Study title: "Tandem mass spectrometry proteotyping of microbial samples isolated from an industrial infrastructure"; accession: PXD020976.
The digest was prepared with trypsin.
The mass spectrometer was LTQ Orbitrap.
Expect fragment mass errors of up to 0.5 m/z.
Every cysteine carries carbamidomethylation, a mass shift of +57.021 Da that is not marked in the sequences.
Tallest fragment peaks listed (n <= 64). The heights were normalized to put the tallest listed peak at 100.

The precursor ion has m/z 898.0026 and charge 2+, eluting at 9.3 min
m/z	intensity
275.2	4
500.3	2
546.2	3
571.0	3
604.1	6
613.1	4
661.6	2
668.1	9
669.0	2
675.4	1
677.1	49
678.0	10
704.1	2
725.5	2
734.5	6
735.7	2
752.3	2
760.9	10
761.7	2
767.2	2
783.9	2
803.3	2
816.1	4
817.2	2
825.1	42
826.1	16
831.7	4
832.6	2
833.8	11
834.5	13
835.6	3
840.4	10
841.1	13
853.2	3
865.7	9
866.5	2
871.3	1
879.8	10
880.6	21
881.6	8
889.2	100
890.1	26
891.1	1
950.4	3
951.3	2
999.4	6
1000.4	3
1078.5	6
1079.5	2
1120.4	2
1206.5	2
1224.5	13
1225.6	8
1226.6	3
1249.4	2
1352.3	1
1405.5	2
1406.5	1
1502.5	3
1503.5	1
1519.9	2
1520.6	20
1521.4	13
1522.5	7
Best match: DLVDGAPKPVKEGVDKK
Conf.: 99%
Molecular formula: C79H135N21O26
Theoretical neutral mass: 1793.9887 Da
Precursor mass error: +1.1 ppm
Share of listed intensity explained: 58%
Cleavages seen: 10 of 16
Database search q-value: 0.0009
Source protein: Large ribosomal subunit protein bL12 (rplL, B2UEN7)
Protein positions: 89-105
Measured neutral mass: 1793.991 Da
Peak identities:
y2 275.2
y5 546.2
b6 571.0
b7 668.1
b7 13C 669.0
y13++ 677.1
y14++ 734.5
b15++ 760.9
y7 803.3
b16++ 825.1
y16++ 840.4
p-H2O++ 889.2
y9 999.4
y9 13C 1000.4
y11 1224.5
y11 13C 1225.6
b15-H2O 1502.5
b15 1520.6
b15 13C 1521.4